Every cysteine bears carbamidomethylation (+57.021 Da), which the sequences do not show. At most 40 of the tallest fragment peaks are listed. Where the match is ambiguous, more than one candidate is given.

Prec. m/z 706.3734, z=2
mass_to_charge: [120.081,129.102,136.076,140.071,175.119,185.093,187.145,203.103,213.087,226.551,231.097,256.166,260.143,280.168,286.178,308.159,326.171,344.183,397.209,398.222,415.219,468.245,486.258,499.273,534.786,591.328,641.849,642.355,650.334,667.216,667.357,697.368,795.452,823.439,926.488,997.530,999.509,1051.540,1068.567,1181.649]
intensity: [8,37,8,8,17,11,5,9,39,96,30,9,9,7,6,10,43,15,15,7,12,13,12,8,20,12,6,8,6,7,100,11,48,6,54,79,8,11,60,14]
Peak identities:
175.119,y1 +R
667.357,y5
795.452,y6 +K
926.488,y7 +M
997.530,y8 +A
499.273,y8(2+)
1068.567,y9 +A
534.786,y9(2+)
1181.649,y10 +L
591.328,y10(2+)
641.849,y11(2+) +T
231.097,b2 +ET
344.183,b3 +L
415.219,b4 +A
486.258,b5 +A
650.334,y5-NH3
1051.540,y9-NH3
213.087,b2-H2O
326.171,b3-H2O
397.209,b4-H2O
468.245,b5-H2O
203.103,a2
697.368,precursor-H2O(2+)
256.166,int(LAA)
260.143,int(MK)
286.178,int(TLA)
120.081,immonium F
642.355,y11(2+) 13C
Peptide: ETLAAMKPTFFR (prob. 0.99)
PTMs: none | Formula: C65H102N16O17S | Monoisotopic mass: 1410.7330 Da | Error: -0.5 ppm | Intensity explained: 76% | Cleavages seen: 8 of 11 | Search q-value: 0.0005 | Observed mass: 1410.732 Da | Specificity: one end was not made by the enzyme | Order not fixed by the main ion series: P8-F11

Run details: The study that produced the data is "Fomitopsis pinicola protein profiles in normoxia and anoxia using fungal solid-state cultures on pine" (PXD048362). Taxonomy: Fomitopsis pinicola. The proteins were cleaved with trypsin. Instrument of acquisition: Orbitrap Exploris 480.